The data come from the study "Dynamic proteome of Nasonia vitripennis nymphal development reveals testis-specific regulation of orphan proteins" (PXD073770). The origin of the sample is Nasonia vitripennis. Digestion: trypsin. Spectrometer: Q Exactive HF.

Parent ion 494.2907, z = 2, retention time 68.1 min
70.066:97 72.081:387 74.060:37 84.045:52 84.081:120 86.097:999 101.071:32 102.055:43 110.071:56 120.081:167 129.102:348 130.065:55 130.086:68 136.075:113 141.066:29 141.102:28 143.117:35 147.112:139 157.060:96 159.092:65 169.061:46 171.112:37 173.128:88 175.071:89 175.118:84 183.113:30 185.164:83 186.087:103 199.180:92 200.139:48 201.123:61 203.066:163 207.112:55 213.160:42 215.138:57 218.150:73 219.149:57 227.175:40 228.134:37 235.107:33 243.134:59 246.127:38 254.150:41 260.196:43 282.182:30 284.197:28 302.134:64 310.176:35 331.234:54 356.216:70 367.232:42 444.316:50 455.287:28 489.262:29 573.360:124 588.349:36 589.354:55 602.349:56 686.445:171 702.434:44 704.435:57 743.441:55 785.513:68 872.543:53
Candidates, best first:
  SDVIELLAK - 99%
PTMs: none | Explained intensity: 64% | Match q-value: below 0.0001 | Taxon: Nasonia vitripennis | Neutral mass: 986.567 Da | Residues whose order the peaks leave open: S1-D2
Fragment ions:
mz,ion
147.112,y1
218.150,y2
331.234,y3
444.316,y4
573.360,y5
686.445,y6
785.513,y7
203.066,b2
302.134,b3
129.102,y1-H2O
130.086,y1-NH3
200.139,y2-H2O
201.123,y2-NH3
175.071,a2
185.164,VI-CO internal
199.180,LL-CO internal
213.160,VI internal
215.138,IE-CO internal
227.175,LL internal
243.134,IE internal
356.216,IEL internal
455.287,VIEL internal
72.081,V immonium
84.045,E-H2O immonium
84.081,K-NH3 immonium
86.097,L/I immonium
102.055,E immonium